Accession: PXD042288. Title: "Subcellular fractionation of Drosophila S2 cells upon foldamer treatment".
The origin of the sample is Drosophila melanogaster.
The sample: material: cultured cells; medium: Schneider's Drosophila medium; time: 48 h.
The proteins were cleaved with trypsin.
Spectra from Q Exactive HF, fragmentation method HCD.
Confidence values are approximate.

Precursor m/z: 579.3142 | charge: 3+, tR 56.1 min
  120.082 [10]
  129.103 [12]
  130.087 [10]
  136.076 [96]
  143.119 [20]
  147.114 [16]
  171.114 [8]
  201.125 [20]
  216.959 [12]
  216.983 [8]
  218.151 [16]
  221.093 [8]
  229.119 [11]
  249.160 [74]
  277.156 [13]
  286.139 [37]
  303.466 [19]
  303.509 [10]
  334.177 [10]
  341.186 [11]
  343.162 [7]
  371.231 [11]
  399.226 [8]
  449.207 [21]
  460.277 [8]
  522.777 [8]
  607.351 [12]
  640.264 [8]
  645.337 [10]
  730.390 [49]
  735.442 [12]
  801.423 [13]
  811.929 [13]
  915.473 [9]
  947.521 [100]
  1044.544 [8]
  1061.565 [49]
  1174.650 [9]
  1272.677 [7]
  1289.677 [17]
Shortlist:
1. IYGIDINPDKFELAK, 0.99
Mods: none; Chemical formula: C81H126N18O24; Error: +0.9 ppm; Bonds covered: 12 of 14; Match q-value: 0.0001; Protein match: Alcohol dehydrogenase class-3 (Fdh, P46415); Location: 222-236; Taxon: Drosophila melanogaster; Neutral mass: 1734.921 Da; Order taken from the database: P8-D9, E12-L13
Interpreted peaks:
y1 147.114
y2 218.151
y4 460.277
y5 607.351
y6 735.442
y8 947.521
y9 1061.565
y10 1174.650
y11 1289.677
y11^2 645.337
y13^2 730.390
y14^2 811.929
b2 277.156
b3 334.177
y1-H2O 129.103
y1-NH3 130.087
y2-NH3 201.125
y9-NH3 1044.544
y9-NH3^2 522.777
a2 249.160
GI-CO internal 143.119
GI internal 171.114
YG internal 221.093
ID internal 229.119
GID internal 286.139
PDK internal 341.186
DIN internal 343.162
GIDI internal 399.226
YGID internal 449.207
imm F 120.082
imm Y 136.076